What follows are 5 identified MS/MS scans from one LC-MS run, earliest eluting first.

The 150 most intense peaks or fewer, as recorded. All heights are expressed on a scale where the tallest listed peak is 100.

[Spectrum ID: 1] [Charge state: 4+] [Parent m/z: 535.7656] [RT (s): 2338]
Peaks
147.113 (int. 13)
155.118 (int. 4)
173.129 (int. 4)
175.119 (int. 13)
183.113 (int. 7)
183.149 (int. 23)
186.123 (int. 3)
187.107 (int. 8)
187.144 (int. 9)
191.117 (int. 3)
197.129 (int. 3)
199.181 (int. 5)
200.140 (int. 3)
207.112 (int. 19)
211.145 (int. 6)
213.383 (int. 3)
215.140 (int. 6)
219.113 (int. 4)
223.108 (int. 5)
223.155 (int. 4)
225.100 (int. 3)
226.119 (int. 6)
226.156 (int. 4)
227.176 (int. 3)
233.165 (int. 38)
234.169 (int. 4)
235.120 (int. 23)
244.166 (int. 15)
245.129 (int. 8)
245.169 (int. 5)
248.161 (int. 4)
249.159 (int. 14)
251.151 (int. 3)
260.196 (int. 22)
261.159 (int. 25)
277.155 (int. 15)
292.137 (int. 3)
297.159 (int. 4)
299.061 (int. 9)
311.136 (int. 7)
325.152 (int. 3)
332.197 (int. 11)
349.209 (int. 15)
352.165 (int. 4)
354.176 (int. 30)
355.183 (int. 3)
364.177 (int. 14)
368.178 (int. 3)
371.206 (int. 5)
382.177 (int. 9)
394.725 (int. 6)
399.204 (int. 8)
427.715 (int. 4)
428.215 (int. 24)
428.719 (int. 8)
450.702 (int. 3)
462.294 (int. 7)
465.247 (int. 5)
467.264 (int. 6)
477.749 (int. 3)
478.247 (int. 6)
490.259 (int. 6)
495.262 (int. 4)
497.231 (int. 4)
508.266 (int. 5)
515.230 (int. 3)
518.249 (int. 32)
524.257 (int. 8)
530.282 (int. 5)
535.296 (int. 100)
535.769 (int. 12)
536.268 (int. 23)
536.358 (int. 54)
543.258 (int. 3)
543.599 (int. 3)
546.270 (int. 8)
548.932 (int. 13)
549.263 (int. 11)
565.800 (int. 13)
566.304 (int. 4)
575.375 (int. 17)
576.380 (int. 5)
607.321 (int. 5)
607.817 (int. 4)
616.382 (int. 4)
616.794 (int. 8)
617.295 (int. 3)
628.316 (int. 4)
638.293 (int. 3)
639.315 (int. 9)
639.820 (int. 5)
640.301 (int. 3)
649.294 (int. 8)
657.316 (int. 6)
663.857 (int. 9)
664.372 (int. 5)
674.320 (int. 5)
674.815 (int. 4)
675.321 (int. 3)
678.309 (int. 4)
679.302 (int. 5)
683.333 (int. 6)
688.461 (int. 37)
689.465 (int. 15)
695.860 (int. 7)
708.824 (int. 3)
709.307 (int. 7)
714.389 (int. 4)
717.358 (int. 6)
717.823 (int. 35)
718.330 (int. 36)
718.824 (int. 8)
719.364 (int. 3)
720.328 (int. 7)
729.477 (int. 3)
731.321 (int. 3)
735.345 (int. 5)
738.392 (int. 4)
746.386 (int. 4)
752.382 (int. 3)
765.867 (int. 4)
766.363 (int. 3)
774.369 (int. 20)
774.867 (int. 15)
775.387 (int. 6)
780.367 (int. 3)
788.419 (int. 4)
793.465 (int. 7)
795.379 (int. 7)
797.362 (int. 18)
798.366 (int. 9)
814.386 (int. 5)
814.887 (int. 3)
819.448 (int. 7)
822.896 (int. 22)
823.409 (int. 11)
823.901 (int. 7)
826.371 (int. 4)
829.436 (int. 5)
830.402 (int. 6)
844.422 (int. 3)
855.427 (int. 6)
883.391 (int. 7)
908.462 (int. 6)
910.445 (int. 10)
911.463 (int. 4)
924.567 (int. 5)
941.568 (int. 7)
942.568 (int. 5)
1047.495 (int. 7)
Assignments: 175.119 y1, 233.165 a2, 234.169 a2 iso1, 261.159 b2, 332.197 b3, 382.177 int FAY, 467.264 a4, 495.262 b4, 524.257 y8 2+, 546.270 y4, 548.932 y14 3+, 549.263 y14 3+ iso1, 616.794 y10 2+, 617.295 y10 2+ iso1, 674.320 y11 2+, 683.333 y5, 708.824 y12-H2O 2+, 709.307 y12-NH3 2+, 717.823 y12 2+, 718.330 y12 2+ iso1, 765.867 y13-NH3 2+, 766.363 y13-NH3 2+ iso1, 774.369 y13 2+, 774.867 y13 2+ iso1, 797.362 y6, 798.366 y6 iso1, 814.386 y14-NH3 2+, 814.887 y14-NH3 2+ iso1, 822.896 y14 2+, 910.445 y7, 1047.495 y8
Proposed peptides:
1) LFAYPLSDNAHINHNQER at M+1 (very strong)
Formula: C94H139N29O29 | Calculated mass: 2138.0293 Da | Cleavages seen: 13 of 17

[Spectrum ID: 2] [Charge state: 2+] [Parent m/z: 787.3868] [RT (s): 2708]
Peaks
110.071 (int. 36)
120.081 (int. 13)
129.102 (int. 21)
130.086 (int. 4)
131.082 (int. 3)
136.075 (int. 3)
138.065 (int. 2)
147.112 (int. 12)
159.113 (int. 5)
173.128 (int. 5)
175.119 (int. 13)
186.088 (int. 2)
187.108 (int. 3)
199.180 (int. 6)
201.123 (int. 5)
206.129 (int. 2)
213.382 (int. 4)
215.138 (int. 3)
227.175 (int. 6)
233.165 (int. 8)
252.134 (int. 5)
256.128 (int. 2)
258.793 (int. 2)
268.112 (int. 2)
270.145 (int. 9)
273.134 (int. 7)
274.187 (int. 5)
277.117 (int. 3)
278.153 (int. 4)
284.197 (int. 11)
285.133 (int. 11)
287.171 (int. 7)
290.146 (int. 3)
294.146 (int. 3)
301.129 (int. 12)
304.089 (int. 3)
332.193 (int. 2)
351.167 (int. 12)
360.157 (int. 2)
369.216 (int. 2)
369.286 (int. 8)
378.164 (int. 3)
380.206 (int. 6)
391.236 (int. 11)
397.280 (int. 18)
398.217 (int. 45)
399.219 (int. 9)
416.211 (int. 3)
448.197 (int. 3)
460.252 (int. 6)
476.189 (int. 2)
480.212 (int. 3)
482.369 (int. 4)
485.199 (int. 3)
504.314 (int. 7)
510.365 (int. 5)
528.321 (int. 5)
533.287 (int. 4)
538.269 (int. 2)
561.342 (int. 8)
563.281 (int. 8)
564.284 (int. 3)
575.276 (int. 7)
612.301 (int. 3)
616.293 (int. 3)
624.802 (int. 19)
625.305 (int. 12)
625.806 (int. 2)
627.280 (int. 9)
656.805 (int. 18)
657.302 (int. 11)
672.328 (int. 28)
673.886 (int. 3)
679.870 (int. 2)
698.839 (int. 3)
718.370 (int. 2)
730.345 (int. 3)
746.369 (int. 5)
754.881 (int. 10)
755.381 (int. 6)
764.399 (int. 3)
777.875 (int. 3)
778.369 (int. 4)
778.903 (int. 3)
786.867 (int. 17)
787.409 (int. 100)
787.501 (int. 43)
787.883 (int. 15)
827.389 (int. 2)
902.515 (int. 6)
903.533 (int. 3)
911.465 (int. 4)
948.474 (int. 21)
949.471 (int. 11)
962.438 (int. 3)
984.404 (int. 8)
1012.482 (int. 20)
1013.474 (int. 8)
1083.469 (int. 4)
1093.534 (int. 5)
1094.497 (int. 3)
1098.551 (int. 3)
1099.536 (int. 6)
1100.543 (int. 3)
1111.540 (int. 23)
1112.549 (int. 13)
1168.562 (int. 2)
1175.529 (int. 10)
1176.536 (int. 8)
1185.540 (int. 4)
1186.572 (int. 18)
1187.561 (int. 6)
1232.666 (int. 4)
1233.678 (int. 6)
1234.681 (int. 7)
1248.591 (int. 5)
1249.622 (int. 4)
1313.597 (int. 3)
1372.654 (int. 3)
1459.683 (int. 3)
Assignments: 110.071 Imm-H, 120.081 Imm-F, 129.102 y1-H2O, 130.086 y1-NH3, 136.075 Imm-Y, 147.112 y1, 233.165 a2, 277.117 y2-NH3, 287.171 y3-CH4SO, 294.146 y2, 351.167 y3, 380.206 b3-H2O, 398.217 b3, 399.219 b3 iso1, 416.211 y4-CH4SO, 448.197 int FHY, 480.212 y4, 538.269 b9-H2O 2+, 563.281 y5-CH4SO, 564.284 y5-CH4SO iso1, 624.802 y11-CH4SO 2+, 625.305 y11-CH4SO 2+ iso1, 625.806 y11-CH4SO 2+ iso2, 627.280 y5, 656.805 y11 2+, 657.302 y11 2+ iso1, 718.370 a6, 730.345 y12 2+, 746.369 b6, 754.881 parent-CH4SO 2+, 755.381 parent-CH4SO 2+ iso1, 777.875 parent-H2O 2+, 778.369 parent-NH3 2+, 827.389 y7, 948.474 y9-CH4SO, 949.471 y9-CH4SO iso1, 1012.482 y9, 1093.534 b9, 1111.540 y10-CH4SO, 1112.549 y10-CH4SO iso1, 1175.529 y10, 1176.536 y10 iso1, 1248.591 y11-CH4SO, 1459.683 y12
Proposed peptides:
1) IFHYGQSIFEGM[+15.9949]K at M+1 (very strong)
Formula: C73H105N17O20S | Calculated mass: 1571.7443 Da | Cleavages seen: 10 of 12

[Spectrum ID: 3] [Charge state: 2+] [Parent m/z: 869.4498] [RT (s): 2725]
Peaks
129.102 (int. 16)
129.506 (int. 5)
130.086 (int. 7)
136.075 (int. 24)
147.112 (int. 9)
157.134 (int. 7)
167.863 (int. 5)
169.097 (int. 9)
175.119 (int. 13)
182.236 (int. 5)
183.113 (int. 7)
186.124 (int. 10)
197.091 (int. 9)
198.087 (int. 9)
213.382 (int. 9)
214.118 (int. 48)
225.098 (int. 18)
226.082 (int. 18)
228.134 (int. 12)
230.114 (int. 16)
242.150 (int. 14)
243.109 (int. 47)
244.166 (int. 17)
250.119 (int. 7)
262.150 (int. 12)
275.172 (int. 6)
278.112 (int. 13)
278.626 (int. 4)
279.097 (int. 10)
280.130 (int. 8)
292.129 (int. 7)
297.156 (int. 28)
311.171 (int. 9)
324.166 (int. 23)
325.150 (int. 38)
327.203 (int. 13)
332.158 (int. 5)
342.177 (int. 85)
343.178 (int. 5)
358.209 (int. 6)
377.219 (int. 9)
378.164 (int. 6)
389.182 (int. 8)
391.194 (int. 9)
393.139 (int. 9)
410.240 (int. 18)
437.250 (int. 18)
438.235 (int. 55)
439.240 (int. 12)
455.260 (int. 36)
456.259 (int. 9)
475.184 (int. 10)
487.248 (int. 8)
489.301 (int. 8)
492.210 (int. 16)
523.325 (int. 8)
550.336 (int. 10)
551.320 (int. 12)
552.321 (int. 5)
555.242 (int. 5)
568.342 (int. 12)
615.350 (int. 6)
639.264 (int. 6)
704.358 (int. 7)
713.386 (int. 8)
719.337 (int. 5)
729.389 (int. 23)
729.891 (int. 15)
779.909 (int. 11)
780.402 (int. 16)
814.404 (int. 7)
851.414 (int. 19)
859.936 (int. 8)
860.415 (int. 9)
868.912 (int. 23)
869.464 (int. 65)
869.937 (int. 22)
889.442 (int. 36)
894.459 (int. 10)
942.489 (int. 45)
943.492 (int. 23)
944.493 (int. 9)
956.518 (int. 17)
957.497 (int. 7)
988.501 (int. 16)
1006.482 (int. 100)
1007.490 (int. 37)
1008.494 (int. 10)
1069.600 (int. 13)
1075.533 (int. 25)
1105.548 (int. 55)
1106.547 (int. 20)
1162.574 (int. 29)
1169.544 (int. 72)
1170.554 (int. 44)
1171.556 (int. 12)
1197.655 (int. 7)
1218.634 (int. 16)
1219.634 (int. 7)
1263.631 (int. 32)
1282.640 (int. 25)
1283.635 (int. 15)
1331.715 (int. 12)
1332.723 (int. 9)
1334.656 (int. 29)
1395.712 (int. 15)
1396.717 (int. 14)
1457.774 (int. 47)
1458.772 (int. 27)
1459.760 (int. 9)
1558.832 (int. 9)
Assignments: 129.102 y1-H2O, 130.086 y1-NH3, 136.075 Imm-Y, 147.112 y1, 186.124 int NV-CO, 214.118 int NV, 225.098 b2-H2O, 226.082 b2-NH3, 242.150 int LQ, 243.109 b2, 275.172 y2, 324.166 b3-H2O, 325.150 b3-NH3, 327.203 int NVL, 342.177 b3, 343.178 b3 iso1, 393.139 int M[+15.9949]SGT, 437.250 b4-H2O, 438.235 b4-NH3, 439.240 b4-NH3 iso1, 455.260 b4, 456.259 b4 iso1, 489.301 y4, 550.336 b5-H2O, 551.320 b5-NH3, 552.321 b5-NH3 iso1, 568.342 b5, 615.350 y6-H2O, 713.386 b6-H2O, 859.936 parent-H2O 2+, 942.489 y9-CH4SO, 943.492 y9-CH4SO iso1, 944.493 y9-CH4SO iso2, 957.497 b8, 1006.482 y9, 1007.490 y9 iso1, 1008.494 y9 iso2, 1105.548 y10-CH4SO, 1106.547 y10-CH4SO iso1, 1169.544 y10, 1170.554 y10 iso1, 1171.556 y10 iso2, 1218.634 y11-CH4SO, 1219.634 y11-CH4SO iso1, 1282.640 y11, 1283.635 y11 iso1, 1331.715 y12-CH4SO, 1332.723 y12-CH4SO iso1, 1395.712 y12, 1396.717 y12 iso1
Proposed peptides:
1) QNVLIYPEM[+15.9949]SGTLQK at M+1 (very strong)
Formula: C76H125N19O25S | Calculated mass: 1735.8815 Da | Cleavages seen: 9 of 14

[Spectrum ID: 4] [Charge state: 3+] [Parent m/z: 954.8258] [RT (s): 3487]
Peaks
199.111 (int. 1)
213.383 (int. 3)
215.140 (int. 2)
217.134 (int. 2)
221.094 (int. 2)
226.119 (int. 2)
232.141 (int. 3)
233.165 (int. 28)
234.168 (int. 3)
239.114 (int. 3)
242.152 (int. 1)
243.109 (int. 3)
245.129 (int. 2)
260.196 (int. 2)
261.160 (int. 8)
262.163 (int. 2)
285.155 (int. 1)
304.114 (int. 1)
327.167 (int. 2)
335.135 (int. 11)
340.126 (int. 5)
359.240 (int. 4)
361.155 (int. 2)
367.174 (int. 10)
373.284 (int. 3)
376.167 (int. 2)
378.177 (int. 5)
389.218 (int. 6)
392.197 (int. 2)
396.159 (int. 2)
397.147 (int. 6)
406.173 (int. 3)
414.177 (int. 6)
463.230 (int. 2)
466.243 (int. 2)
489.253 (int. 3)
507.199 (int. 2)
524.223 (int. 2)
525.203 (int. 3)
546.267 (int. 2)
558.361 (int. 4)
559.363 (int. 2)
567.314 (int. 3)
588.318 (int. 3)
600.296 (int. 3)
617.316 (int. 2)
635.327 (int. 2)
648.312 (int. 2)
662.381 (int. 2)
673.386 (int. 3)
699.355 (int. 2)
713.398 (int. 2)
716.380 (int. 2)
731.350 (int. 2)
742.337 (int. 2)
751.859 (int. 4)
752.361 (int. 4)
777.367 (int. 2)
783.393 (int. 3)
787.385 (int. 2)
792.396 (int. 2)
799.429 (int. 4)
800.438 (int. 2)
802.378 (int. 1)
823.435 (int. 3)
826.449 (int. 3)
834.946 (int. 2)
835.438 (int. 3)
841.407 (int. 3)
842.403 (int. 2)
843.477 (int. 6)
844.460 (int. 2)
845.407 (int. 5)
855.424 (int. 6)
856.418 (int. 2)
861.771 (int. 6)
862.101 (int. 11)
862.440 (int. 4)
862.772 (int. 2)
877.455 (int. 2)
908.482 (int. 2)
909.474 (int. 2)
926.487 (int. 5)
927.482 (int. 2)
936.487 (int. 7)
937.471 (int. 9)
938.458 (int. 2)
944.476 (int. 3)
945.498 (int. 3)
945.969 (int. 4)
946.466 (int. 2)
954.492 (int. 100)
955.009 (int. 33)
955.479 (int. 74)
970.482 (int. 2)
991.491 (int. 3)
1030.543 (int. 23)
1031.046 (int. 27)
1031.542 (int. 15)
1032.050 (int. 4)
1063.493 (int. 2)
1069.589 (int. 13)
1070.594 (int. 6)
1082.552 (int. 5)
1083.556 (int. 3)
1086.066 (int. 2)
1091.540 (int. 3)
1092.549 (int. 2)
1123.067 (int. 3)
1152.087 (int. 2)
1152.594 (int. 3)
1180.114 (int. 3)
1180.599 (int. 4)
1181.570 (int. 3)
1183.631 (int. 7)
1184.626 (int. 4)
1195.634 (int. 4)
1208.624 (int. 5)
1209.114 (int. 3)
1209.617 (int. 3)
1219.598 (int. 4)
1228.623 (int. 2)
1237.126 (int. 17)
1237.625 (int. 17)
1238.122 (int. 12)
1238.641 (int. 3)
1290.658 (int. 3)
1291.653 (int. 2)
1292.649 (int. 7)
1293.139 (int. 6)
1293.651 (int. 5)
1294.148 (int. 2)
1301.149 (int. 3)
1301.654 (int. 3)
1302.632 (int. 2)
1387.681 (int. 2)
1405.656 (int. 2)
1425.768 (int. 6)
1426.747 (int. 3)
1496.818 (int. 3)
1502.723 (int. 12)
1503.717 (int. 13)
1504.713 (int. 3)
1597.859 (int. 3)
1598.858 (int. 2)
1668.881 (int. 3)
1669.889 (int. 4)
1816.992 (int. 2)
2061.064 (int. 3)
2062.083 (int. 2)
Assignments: 233.165 a2, 234.168 a2 iso1, 243.109 int QGG, 260.196 y2, 261.160 b2, 262.163 b2 iso1, 373.284 y3, 389.218 b3, 392.197 int PFF, 463.230 int PFFA, 558.361 y5, 559.363 y5 iso1, 617.316 b7, 673.386 y6, 713.398 y14 2+, 799.429 y16 2+, 802.378 b9, 826.449 y17-NH3 2+, 834.946 y17 2+, 843.477 y8, 908.482 y18 2+, 954.492 parent 3+, 1030.543 y20 2+, 1031.046 y20 2+ iso1, 1031.542 y20 2+ iso2, 1032.050 y20 2+ iso3, 1069.589 y10, 1070.594 y10 iso1, 1086.066 y21-NH3 2+, 1123.067 y22 2+, 1180.114 y24 2+, 1183.631 y11, 1184.626 y11 iso1, 1208.624 y25 2+, 1228.623 y26-NH3 2+, 1237.126 y26 2+, 1237.625 y26 2+ iso1, 1238.122 y26 2+ iso2, 1292.649 b27-H2O 2+, 1301.149 y27 2+, 1301.654 y27 2+ iso1, 1425.768 y14, 1496.818 y15, 1597.859 y16, 1598.858 y16 iso1, 1668.881 y17, 1669.889 y17 iso1
Proposed peptides:
1) FIQGGGGGQPFFATAGGKNPEGIDNALLK at M+1 (very strong)
Formula: C129H197N35O39 | Calculated mass: 2860.4508 Da | Cleavages seen: 18 of 28

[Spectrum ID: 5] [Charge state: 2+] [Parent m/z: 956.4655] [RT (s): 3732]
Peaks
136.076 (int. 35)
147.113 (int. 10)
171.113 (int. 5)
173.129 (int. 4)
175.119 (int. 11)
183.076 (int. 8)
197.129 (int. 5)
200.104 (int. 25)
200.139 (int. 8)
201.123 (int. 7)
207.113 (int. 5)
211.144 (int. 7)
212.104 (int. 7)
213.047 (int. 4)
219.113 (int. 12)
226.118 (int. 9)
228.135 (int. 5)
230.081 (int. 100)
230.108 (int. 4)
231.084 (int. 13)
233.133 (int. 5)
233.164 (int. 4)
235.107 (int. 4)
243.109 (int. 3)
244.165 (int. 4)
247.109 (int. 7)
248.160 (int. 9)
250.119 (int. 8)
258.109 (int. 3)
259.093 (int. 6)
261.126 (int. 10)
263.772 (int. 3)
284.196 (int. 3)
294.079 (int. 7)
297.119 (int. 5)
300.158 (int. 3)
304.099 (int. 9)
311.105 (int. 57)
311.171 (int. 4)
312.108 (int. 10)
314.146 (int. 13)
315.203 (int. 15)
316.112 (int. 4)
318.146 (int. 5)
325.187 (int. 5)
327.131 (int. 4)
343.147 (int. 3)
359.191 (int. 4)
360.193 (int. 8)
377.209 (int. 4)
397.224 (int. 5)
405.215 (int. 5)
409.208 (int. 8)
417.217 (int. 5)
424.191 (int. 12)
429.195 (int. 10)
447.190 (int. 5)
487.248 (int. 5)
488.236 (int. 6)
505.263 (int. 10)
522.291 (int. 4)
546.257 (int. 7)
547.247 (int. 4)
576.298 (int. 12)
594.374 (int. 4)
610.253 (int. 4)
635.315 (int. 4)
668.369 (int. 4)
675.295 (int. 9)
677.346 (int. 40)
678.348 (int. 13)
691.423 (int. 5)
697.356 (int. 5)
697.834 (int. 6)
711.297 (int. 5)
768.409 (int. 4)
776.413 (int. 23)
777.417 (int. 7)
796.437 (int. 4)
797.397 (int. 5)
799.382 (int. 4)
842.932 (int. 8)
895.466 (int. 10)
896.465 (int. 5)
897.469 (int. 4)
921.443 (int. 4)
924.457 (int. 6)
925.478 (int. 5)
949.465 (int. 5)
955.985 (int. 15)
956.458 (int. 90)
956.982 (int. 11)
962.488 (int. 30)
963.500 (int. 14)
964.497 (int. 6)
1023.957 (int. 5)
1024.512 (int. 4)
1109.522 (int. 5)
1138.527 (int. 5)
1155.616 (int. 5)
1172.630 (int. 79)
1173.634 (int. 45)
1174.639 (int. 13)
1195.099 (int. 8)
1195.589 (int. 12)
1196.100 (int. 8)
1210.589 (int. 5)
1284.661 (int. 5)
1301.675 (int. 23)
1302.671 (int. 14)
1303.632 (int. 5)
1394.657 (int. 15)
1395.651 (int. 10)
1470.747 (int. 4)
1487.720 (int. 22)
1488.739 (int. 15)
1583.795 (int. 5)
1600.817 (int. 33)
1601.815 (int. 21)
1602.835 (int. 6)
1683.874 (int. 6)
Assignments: 136.076 Imm-Y, 147.113 y1, 171.113 int LG, 173.129 int VT-CO, 200.104 int AQ, 201.123 int VT, 211.144 int PI, 233.133 int M[+15.9949]L-CO, 247.109 b2-CH4SO, 248.160 y2, 258.109 int QE, 259.093 int EE, 261.126 int M[+15.9949]L, 311.105 b2, 312.108 b2 iso1, 316.112 int GEE, 318.146 int M[+15.9949]LG, 359.191 y3-H2O, 360.193 b3-CH4SO, 397.224 int PIW, 424.191 b3, 429.195 int LGEE, 447.190 int M[+15.9949]LGE, 487.248 y4-H2O, 488.236 y4-NH3, 505.263 y4, 546.257 b5-CH4SO, 576.298 y5, 610.253 b5, 675.295 b6-CH4SO, 677.346 y6, 678.348 y6 iso1, 776.413 y7, 777.417 y7 iso1, 962.488 y8, 963.500 y8 iso1, 964.497 y8 iso2, 1172.630 y10, 1173.634 y10 iso1, 1174.639 y10 iso2, 1301.675 y11, 1302.671 y11 iso1, 1583.795 y14-NH3, 1600.817 y14, 1601.815 y14 iso1
Proposed peptides:
1) YM[+15.9949]LGEEPIWVTAQETK at M+1 (very strong)
Formula: C86H131N19O28S | Calculated mass: 1909.9132 Da | Cleavages seen: 11 of 15

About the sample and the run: Taxon: Maribacter sp. MAR_2009_72. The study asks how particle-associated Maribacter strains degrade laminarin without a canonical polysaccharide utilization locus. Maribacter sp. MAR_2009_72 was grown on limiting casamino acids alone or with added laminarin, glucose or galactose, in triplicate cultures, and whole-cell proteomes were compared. Experimental condition: strain: MAR_2009_72 (DSM 29384); material: cells; medium: HaHa_100V with 0.3 g/L casamino acids; treatment: galactose; dose: 2 g/L; time: harvest at OD600 0.25. Peptides were produced with trypsin as the protease. Peptides were fragmented with HCD and the spectra were recorded on Q Exactive HF.